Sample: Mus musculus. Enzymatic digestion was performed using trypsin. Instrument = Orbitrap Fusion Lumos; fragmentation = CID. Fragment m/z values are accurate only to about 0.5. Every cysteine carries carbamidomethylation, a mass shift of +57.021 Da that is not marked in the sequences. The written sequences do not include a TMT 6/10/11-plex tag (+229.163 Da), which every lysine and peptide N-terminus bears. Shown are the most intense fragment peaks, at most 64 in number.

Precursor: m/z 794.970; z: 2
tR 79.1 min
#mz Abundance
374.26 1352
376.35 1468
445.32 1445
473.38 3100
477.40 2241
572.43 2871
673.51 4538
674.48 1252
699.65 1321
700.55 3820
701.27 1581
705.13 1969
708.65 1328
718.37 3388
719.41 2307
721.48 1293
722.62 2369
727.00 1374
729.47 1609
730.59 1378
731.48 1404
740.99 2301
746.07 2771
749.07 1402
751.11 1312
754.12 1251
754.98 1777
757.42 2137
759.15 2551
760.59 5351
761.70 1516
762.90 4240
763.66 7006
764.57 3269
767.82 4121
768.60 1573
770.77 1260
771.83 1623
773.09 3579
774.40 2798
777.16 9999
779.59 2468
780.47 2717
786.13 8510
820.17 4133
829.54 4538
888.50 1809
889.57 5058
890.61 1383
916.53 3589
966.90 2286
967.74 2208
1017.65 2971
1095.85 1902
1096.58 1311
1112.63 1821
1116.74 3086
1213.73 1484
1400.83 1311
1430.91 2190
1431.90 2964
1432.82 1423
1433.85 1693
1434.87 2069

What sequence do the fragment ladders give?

Given a precursor m/z of 794.970 and a charge of 2+, the neutral mass equals 1587.925 Da.

y series (read from the C-terminus; start 19.018, water plus a proton):
y1 376.35: +357.33 = K(+229.16)
y2 477.40: +101.05 = T
y4 673.51: +196.11 = a gap, perhaps P + V
y5 760.59: +87.08 = S
y6 889.57: +128.98 = E
y7 1017.65: +128.08 = Q
y8 1116.74: +99.09 = V
Gap between the last y ion and the whole peptide (MH+): 472.19 = a gap, perhaps D + Q, or E + N, or G + W, or R + S, after taking off the terminal +229.16

From a start of one proton (1.007), the b ions read from the N-terminal end:
b2 374.26: +373.25 = a gap, perhaps G + S, after taking off the terminal +229.16
b3 473.38: +99.12 = V
b4 572.43: +99.05 = V
b5 700.55: +128.12 = Q
b6 829.54: +128.99 = E
b7 916.53: +86.99 = S
b9 1112.63: +196.10 = a gap, perhaps P + V
b10 1213.73: +101.10 = T
From the final b ion to the full peptide (MH+, water subtracted): 357.19 = K(+229.16)

That gives (373.25 Da)VVQES(196.10 Da)TK; these steps do not settle the rest.

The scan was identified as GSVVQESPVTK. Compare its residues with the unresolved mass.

The gap of 373.25 is (+229.16)-GS, calculated 373.216.
The gap of 196.10 is PV, calculated 196.121.
Calculated mass 1587.924 Da; observed 1587.925 Da.

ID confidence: 99%
Labelled peaks:
| m/z | ion |
|---|---|
| 374.26 | b(2) |
| 376.35 | y(1) |
| 445.32 | a(3) |
| 473.38 | b(3) |
| 477.40 | y(2) |
| 572.43 | b(4) |
| 673.51 | y(4) |
| 674.48 | y(4) isotope |
| 700.55 | b(5) |
| 760.59 | y(5) |
| 761.70 | y(5) isotope |
| 786.13 | prec-18^2 |
| 829.54 | b(6) |
| 889.57 | y(6) |
| 890.61 | y(6) isotope |
| 916.53 | b(7) |
| 1017.65 | y(7) |
| 1112.63 | b(9) |
| 1116.74 | y(8) |
| 1213.73 | b(10) |